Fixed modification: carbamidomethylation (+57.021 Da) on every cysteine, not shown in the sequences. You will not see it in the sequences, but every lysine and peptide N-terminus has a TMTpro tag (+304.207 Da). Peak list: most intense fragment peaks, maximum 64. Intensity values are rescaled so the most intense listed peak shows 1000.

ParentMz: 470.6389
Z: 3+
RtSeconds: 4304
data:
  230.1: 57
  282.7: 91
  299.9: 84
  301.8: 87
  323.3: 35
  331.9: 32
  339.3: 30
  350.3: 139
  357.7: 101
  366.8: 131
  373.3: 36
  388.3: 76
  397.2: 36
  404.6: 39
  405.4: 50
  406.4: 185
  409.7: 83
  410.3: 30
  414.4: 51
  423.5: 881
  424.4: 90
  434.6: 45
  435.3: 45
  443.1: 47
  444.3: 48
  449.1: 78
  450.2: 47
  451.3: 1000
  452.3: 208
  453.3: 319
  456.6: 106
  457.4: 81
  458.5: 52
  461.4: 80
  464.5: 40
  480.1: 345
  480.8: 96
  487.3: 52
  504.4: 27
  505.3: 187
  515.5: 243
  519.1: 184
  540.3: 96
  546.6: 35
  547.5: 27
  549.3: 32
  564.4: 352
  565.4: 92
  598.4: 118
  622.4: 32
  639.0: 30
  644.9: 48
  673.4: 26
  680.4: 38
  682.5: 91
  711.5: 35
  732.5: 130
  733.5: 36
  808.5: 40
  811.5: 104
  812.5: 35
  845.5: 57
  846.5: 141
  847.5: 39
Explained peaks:
ion	m/z
y1 +K	451.3
y2 +L	564.4
y2++	282.7
y5++ +NNL	453.3
b1 +T	406.4
b2 +V	505.3
b5 +NNL	846.5
b5++	423.5
b6++ +L	480.1
b2-H2O	487.3
y1 13C	452.3
y2 13C	565.4
b5 13C	847.5
Top candidate: TVNNLLK [0.75] / another sequence or form [0.25]
Measured neutral mass: 1408.895 Da

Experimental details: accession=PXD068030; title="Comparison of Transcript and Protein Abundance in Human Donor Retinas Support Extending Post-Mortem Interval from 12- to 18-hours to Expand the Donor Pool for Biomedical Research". The analysed material came from Homo sapiens. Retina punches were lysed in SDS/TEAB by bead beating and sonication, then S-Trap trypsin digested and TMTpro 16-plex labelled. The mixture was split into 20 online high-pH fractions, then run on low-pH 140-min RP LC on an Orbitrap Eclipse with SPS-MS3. Recorded for this sample: material: retina (macular punch inferior to fovea); mixed in multiplex: post-mortem interval 12 h and 18 h, 7 donors; fraction: high pH fraction 34% acetonitrile. The sample was digested using trypsin. Spectra from Orbitrap Eclipse, fragmentation method CID. Fragment m/z values are accurate only to about 0.5.